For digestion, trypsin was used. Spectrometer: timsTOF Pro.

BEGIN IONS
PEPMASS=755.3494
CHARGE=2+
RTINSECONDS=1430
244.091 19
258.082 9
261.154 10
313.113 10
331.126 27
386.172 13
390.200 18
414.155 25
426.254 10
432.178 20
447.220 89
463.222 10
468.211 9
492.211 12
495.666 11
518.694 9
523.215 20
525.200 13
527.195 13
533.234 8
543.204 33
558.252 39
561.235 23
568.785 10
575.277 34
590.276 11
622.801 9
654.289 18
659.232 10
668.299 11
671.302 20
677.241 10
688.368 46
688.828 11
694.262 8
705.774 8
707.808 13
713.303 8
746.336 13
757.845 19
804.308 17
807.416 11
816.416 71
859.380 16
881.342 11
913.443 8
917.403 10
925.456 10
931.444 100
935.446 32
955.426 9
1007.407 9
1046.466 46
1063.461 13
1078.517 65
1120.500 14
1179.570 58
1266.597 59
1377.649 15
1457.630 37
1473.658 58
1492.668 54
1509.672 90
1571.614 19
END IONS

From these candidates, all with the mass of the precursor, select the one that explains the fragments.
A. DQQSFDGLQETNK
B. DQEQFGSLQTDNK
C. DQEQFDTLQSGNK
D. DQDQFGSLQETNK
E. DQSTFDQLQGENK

Answer: E
The counts of b and y ions that match are 3 for A, 3 for B, 3 for C, 3 for D and 17 for E.

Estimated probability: 99%
Explained peaks:
- 244.091: b2
- 261.154: y2
- 313.113: b3-H2O
- 331.126: b3
- 390.200: y3
- 414.155: b4-H2O
- 432.178: b4
- 447.220: y4
- 492.211: TFDQ internal
- 558.252: y5-NH3
- 561.235: b5-H2O
- 575.277: y5
- 590.276: y10^2
- 677.241: b6-NH3
- 688.368: y6
- 688.828: y12-H2O^2
- 694.262: b6
- 746.336: parent-H2O^2
- 804.308: b7-H2O
- 816.416: y7
- 913.443: y8-H2O
- 917.403: b8-H2O
- 931.444: y8
- 1063.461: b9
- 1078.517: y9
- 1120.500: b10
- 1179.570: y10
- 1266.597: y11
- 1377.649: y12-NH3